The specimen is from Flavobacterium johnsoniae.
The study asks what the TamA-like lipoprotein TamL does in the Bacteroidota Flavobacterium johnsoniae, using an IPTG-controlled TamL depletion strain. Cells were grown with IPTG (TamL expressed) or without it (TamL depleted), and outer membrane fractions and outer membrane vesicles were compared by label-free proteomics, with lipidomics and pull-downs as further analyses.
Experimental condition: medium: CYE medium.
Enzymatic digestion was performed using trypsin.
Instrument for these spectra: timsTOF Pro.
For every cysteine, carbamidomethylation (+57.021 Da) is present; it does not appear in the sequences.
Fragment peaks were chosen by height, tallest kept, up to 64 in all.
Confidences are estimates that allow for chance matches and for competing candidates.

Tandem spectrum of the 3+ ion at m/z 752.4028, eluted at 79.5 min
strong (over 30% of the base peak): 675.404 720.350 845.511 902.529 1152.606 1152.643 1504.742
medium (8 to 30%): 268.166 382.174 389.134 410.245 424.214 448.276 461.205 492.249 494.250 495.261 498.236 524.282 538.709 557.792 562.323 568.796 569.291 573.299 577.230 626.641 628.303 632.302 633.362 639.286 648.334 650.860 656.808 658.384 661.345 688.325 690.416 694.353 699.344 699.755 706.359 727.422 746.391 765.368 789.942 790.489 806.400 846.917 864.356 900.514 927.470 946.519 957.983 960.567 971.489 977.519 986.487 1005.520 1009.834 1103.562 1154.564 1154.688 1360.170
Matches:
* GPSGTLFGSSLVSYGGLINTVTK, probability 0.90
PTMs: none; Elemental formula: C101H163N25O33; Theoretical neutral mass: 2254.1845 Da; Mass error: +0.9 ppm; Intensity explained: 29%; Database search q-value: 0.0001
Assignments:
902.529,y9
675.404,y6
1152.643,y11
845.511,y8
658.384,y6-NH3
986.487,b11-H2O
1103.562,b12
382.174,b5-H2O
699.344,b8-H2O
562.323,y5
495.261,b6-H2O
448.276,y4
746.391,precursor-H2O+++